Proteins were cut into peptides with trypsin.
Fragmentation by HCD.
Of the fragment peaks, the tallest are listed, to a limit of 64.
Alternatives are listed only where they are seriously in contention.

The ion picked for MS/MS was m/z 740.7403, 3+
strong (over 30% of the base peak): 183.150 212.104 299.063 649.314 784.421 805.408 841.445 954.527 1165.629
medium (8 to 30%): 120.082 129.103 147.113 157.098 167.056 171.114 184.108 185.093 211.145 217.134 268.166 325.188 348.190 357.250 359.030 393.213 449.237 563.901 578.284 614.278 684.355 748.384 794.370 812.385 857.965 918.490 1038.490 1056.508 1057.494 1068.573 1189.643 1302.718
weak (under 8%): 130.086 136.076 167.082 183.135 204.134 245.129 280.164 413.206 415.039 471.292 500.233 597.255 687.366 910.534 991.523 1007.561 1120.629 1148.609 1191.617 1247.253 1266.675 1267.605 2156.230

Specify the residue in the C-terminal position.
That is lysine (K).

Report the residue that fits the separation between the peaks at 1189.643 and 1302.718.
The distance between the peaks is 113.075, which fits the residue mass of leucine or isoleucine (L/I), 113.084.

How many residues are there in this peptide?
It has 22 residues.

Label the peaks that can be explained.
y9 805.408
y7 649.314
y19-NH3++ 954.527
a3 268.166
b9 918.490
y5 449.237
b4 393.213
b11 1189.643
b12 1302.718
y1-H2O 129.103
y1 147.113
y6 578.284
y8 748.384
y4 348.190
y17++ 857.965
y1-NH3 130.086
y2 204.134

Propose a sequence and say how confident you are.
1. (-17.03)-QAIPIGLQNRDIIGVAETGSGK	99%
Probable co-eluting peptide: SPSLDNPTPFPNLGPSENPLK/3 at m/z 741.04, with b2 185.093, y3 357.250, y4 471.292, b5 500.233, b6 614.278, y6 687.366, y7 784.421, b8 812.385, y8 841.445, b10 1056.508, y10 1068.573, y11 1165.629, b12 1267.605